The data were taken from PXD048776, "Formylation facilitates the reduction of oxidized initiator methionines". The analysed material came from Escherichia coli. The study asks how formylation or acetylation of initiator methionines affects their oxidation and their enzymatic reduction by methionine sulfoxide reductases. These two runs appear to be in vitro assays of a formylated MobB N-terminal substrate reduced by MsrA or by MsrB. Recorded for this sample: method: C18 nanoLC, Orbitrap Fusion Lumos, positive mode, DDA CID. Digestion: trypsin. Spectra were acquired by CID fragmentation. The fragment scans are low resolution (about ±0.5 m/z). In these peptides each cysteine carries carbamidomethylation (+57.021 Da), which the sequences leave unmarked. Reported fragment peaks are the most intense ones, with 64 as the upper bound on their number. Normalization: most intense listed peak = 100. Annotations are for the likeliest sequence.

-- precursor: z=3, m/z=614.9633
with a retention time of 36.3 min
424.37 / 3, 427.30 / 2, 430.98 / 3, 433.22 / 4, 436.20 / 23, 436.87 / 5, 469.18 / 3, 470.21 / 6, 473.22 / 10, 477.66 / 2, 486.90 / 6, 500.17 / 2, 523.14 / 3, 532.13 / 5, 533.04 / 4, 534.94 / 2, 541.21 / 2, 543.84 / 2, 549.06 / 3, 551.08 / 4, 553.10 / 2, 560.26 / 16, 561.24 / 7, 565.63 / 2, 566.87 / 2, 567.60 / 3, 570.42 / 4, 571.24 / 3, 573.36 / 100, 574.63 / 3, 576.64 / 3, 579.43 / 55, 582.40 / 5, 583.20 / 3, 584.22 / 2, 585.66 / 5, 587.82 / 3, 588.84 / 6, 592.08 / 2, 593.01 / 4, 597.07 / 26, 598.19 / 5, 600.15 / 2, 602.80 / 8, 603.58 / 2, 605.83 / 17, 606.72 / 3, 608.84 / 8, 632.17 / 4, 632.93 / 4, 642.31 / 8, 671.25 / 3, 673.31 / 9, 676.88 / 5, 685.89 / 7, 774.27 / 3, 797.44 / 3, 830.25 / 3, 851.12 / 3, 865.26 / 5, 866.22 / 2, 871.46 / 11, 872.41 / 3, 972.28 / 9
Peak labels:
473.22,y4+
560.26,y5+ +S
673.31,y6+ +L
871.46,y8+ +PT
436.20,y8++
972.28,b9+
561.24,y5+ iso1
872.41,y8+ iso1
Top candidate: AADSCH[+15.9949]VSQPTLSGQIR
Assignment confidence: favoured, 70%
Neutral mass: 1841.868 Da